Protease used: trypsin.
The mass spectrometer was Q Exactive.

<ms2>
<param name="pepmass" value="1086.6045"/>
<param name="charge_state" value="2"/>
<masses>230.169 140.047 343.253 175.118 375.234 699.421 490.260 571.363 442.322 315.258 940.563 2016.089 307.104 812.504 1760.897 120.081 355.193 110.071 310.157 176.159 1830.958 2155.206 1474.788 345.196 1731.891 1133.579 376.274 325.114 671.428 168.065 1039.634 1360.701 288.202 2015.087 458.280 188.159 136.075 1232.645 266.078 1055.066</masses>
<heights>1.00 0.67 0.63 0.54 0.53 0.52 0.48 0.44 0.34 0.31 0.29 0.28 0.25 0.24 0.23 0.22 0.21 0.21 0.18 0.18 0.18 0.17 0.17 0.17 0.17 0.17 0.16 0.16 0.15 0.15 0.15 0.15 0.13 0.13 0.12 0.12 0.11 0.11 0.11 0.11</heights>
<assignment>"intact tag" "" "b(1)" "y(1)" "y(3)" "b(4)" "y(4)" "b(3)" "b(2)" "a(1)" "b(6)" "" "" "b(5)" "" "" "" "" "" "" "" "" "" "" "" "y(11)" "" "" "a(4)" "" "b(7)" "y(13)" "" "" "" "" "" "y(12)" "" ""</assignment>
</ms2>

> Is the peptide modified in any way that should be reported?
Yes. Modification(s): a TMT 6/10/11-plex tag on the N-terminus.

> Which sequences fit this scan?
  [TMT6plex]-LVEQIQVSGLSAIDDVTR (confidence 99%)

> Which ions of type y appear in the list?
y1, y3, y4, y11, y12 and y13.

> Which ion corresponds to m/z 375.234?
The peak at m/z 375.234 is the ion y(3), which here means the last 3 residues (VTR), charge 1+.

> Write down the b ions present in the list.
b1, b2, b3, b4, b5, b6 and b7.